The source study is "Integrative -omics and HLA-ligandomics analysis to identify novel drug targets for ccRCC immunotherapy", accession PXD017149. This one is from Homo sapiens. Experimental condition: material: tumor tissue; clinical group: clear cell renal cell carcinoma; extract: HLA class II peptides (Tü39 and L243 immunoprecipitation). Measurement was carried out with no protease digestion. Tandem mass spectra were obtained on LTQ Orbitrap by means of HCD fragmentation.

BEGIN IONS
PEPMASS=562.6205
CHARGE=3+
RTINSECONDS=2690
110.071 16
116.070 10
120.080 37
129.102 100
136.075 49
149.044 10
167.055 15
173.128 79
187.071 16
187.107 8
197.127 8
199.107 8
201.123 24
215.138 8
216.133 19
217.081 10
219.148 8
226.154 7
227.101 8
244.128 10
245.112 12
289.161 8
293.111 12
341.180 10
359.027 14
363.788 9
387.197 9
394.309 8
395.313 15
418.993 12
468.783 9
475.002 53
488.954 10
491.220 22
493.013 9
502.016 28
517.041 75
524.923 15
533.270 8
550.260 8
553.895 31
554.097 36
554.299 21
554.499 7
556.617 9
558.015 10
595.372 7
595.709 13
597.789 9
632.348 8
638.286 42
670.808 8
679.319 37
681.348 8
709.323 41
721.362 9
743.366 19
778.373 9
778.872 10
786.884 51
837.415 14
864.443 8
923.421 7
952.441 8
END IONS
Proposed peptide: ISKYELDKAFSDRN
Certainty: 99%
Theoretical neutral mass: 1684.8420 Da
Explained intensity: 41%
Order not fixed by the main ion series: S11-D12, R13-N14
Ions assigned: 173.128: a2, 786.884: y13++, 136.075: imm(Y), 638.286: y5, 709.323: y6, 679.319: y11++, 120.080: imm(F), 201.123: b2, 491.220: y4, 743.366: y12++, 524.923: y13+++, 837.415: y7, 778.872: y13-NH3++ 13C, 778.373: y13-NH3++, 556.617: precursor-H2O+++, 597.789: y10++, 952.441: y8, 670.808: y11-NH3++, 289.161: y2, 533.270: y9++